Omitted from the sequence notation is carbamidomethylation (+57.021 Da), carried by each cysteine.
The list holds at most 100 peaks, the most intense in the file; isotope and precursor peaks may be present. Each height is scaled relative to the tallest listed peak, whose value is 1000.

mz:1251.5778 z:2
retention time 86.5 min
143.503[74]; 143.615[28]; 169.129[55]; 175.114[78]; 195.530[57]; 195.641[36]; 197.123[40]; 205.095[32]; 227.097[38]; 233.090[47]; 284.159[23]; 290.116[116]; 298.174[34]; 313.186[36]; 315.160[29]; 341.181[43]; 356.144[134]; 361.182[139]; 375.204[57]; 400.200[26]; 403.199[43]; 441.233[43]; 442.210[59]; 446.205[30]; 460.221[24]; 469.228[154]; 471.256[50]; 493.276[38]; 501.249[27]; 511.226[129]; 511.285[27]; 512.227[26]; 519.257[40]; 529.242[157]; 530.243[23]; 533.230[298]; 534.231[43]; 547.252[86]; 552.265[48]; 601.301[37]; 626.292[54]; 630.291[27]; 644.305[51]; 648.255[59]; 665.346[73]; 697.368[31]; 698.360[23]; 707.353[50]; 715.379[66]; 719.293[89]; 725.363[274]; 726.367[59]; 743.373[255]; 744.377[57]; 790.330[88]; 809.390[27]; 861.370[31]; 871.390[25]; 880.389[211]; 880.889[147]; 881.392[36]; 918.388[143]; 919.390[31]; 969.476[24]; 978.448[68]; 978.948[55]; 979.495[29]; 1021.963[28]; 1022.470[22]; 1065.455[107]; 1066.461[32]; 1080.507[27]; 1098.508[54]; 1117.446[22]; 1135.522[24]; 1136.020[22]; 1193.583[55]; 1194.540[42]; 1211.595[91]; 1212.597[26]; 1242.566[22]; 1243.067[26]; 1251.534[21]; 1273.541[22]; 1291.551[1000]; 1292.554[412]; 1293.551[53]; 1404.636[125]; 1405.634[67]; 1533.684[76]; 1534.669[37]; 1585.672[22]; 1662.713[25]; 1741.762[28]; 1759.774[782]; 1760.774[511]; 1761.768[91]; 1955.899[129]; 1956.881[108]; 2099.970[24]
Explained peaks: 361.182 = y3 | 533.230 = y5 | 648.255 = y6 | 719.293 = y7 | 790.330 = y8 | 861.370 = y9 | 918.388 = y10 | 1065.455 = y11 | 1291.551 = y13 | 1404.636 = y14 | 1533.684 = y15 | 1662.713 = y16 | 1759.774 = y17 | 880.389 = y17++ | 1955.899 = y19 | 978.448 = y19++ | 1021.963 = y20++ | 1135.522 = y23++ | 290.116 = b3 | 403.199 = b4 | 460.221 = b5 | 547.252 = b6 | 644.305 = b7 | 743.373 = b8 | 969.476 = b10 | 1098.508 = b11 | 1211.595 = b12 | 1273.541 = y13-H2O | 1741.762 = y17-H2O | 871.390 = y17-H2O++ | 442.210 = b5-H2O | 529.242 = b6-H2O | 626.292 = b7-H2O | 725.363 = b8-H2O | 1080.507 = b11-H2O | 1193.583 = b12-H2O | 375.204 = a4 | 519.257 = a6 | 715.379 = a8 | 1242.566 = p-H2O++ | 205.095 = FG internal | 284.159 = SPV internal | 341.181 = GSPV internal | 356.144 = PEE internal | 469.228 = PEEI internal | 552.265 = PVPEE internal | 665.346 = PVPEEI internal | 530.243 = b6-H2O M+1 | 534.231 = y5 M+1 | 726.367 = b8-H2O M+1 | 744.377 = b8 M+1 | 880.889 = y17++ M+1 | 881.392 = y17++ M+2 | 919.390 = y10 M+1 | 978.948 = y19++ M+1 | 1022.470 = y20++ M+1 | 1066.461 = y11 M+1 | 1136.020 = y23++ M+1 | 1212.597 = b12 M+1 | 1243.067 = p-H2O++ M+1 | 1292.554 = y13 M+1 | 1293.551 = y13 M+2 | 1405.634 = y14 M+1 | 1760.774 = y17 M+1 | 1761.768 = y17 M+2
Suggested sequence: TMGLGSPVPEEIPEFGAAADGDADR
Est. probability: 99%
Not ruled out: none
PTMs: none
Molecular formula: C106H164N28O40S
Theoretical neutral mass: 2501.1380 Da
Error: +1.2 ppm
Observed mass: 2501.141 Da

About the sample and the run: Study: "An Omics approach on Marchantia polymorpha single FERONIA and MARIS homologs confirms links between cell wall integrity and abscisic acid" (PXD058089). Origin (species): Marchantia polymorpha. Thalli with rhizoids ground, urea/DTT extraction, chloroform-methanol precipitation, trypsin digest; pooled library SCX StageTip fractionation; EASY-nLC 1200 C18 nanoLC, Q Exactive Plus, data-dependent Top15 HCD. Conditions of this sample: run type: fraction series; material: thallus with rhizoids; pooled conditions: Tak-1, Tak-2, Mpfer-1, Mpmri-1; extract: strong cation exchange fractionation; fraction: SCX fraction 5. The proteins underwent trypsin digestion. Spectra from Q Exactive Plus, fragmentation method HCD.